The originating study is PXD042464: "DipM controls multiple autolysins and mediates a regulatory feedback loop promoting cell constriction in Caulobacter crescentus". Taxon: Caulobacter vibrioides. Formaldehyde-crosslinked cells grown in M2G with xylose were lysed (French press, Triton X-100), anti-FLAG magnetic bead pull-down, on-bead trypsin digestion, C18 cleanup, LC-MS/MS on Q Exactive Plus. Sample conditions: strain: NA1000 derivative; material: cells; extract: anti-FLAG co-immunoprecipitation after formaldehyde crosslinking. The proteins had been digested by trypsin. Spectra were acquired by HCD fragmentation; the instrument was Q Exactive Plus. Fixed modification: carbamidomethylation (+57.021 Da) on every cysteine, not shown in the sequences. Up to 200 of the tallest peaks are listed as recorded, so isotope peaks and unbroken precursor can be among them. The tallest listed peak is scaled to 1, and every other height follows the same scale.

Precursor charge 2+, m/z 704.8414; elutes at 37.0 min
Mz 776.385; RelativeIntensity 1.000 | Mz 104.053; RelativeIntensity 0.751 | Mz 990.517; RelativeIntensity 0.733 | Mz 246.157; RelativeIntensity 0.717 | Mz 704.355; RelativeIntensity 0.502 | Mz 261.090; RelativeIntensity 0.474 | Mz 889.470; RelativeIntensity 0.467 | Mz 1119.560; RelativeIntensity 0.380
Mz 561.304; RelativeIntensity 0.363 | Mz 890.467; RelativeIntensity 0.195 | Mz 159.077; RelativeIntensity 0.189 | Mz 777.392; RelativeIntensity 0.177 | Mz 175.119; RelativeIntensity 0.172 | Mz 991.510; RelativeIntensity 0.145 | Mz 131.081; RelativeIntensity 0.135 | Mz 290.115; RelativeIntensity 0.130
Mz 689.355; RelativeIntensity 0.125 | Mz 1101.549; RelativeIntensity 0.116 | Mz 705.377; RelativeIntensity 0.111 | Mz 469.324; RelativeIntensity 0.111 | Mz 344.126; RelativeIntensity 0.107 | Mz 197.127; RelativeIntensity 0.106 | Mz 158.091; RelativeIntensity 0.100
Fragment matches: y(1) (175.119), y(2) (246.157), y(5) (561.304), y(6) (689.355), y(7) (776.385), y(8) (889.470), y(9) (990.517), y(10) (1119.560), b(2) (159.077), b(3) (290.115), y(1)-NH3 (158.091), y(10)-H2O (1101.549), a(2) (131.081), internal ME (261.090), imm. M (104.053), y(7) M+1 (777.392), y(8) M+1 (890.467)
Assignment: SAMETLSQSLDAR [0.99]
PTMs: none
Molecular formula: C56H97N17O23S
Intensity explained: 85%
Backbone bonds with an ion: 9 of 12
Organism: Caulobacter vibrioides
Neutral mass: 1407.668 Da
Residues whose order the peaks leave open: S1-A2, S9-D11